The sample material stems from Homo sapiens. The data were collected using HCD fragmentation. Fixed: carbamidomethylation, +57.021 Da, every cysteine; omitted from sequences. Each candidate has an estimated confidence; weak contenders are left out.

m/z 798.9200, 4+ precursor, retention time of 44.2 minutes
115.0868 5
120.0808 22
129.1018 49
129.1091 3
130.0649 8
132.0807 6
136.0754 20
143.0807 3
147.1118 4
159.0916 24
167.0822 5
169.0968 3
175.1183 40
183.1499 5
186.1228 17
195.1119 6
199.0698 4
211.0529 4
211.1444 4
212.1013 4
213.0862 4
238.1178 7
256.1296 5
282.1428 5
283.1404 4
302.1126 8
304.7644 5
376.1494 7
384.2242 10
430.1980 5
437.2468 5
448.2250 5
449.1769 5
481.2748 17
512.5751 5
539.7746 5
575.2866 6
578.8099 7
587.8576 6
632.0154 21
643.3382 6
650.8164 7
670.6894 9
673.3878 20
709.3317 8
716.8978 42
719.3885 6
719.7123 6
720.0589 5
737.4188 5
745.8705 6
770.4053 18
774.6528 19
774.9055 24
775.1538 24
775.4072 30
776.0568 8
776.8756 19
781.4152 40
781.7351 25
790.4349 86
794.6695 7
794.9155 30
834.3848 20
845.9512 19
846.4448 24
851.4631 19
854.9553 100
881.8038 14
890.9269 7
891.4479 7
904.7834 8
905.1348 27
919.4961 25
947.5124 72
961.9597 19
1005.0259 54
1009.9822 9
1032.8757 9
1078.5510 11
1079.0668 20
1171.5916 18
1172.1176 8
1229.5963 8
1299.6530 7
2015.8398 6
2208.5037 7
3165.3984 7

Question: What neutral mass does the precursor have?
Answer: Using (m/z − 1.00728) × 4, the mass is 3191.651 Da.

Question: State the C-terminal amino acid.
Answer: Arginine, symbol R.

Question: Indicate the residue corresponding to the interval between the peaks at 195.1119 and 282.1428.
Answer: The difference is 87.0309, which corresponds to serine (S), residue mass 87.0320.

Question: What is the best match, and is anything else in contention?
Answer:
* PPSAKAAIDWFDGKEFSGNPIKVSFATRR, 99%

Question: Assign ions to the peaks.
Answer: 115.0868: int AA-CO | 120.0808: imm. F | 143.0807: int AA | 159.0916: imm. W | 175.1183: y1 | 183.1499: int PI-CO | 186.1228: int GK | 195.1119: b2 | 211.1444: int PI | 212.1013: int NP | 238.1178: int PSA-H2O | 256.1296: int PSA | 282.1428: b3 | 302.1126: int DW | 384.2242: int PSAK | 449.1769: int DWF | 481.2748: b5 | 587.8576: y10 2+ | 632.0154: y17 3+ | 673.3878: y12 2+ | 716.8978: y13 2+ | 719.3885: y19 3+ | 737.4188: y6 | 774.6528: y28 4+ | 774.9055: y28 4+ M+1 | 775.1538: y28 4+ M+2 | 775.4072: y28 4+ M+3 | 781.4152: y20 3+ | 790.4349: y14 2+ | 794.6695: parent-NH3 4+ | 845.9512: y15-H2O 2+ | 846.4448: y15-NH3 2+ | 851.4631: b9 | 854.9553: y15 2+ | 904.7834: y24 3+ | 947.5124: y17 2+ | 1005.0259: y18 2+ | 1009.9822: b19 2+ | 1078.5510: y19 2+ | 1171.5916: y20 2+ | 1299.6530: b12